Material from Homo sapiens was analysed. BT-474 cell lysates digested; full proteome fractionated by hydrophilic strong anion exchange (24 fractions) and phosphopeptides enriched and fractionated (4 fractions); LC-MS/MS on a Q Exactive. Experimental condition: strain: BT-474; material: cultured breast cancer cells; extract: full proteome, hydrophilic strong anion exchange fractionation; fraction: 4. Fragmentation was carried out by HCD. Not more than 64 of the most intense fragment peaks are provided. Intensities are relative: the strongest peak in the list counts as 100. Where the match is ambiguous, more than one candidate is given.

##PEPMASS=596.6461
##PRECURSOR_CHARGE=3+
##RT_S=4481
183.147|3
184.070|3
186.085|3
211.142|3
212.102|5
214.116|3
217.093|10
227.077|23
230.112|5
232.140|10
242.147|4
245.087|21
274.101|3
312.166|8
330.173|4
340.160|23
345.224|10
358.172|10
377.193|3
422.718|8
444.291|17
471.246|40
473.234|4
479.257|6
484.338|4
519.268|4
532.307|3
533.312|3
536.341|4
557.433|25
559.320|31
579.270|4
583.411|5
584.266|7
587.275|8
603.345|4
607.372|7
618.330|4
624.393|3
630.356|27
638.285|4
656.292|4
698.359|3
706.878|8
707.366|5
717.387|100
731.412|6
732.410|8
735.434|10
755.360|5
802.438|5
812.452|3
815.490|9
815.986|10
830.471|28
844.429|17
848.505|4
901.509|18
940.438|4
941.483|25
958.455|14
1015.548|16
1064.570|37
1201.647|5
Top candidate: [Carbamyl]-GGSIQTSVNALSADVLGR
Posterior probability: 0.99
Modified residues: carbamylation on the N-terminus
Chemical formula: C73H126N24O28
Matched intensity: 59%
Bonds covered: 12 of 17
Protein: T-complex protein 1 subunit eta (CCT7, Q99832)
Protein positions: 327-344
Protein's organism: Homo sapiens
Matched peaks:
| m/z | ion |
|---|---|
| 186.085 | int. NA |
| 212.102 | int. QT-18 |
| 214.116 | int. VN |
| 217.093 | a3 |
| 227.077 | b3-18 |
| 230.112 | int. QT |
| 232.140 | y2 |
| 242.147 | int. IQ |
| 245.087 | b3 |
| 274.101 | int. SAD |
| 340.160 | b4-18 |
| 345.224 | y3 |
| 358.172 | b4 |
| 444.291 | y4 |
| 559.320 | y5 |
| 587.275 | b6 |
| 630.356 | y6 |
| 656.292 | b7-18 |
| 706.878 | y14-18(2+) |
| 707.366 | y14-17(2+) |
| 717.387 | y7 |
| 755.360 | b8-18 |
| 812.452 | y8-18 |
| 830.471 | y8 |
| 901.509 | y9 |
| 940.438 | b10-18 |
| 958.455 | b10 |
| 1015.548 | y10 |
| 1201.647 | y12 |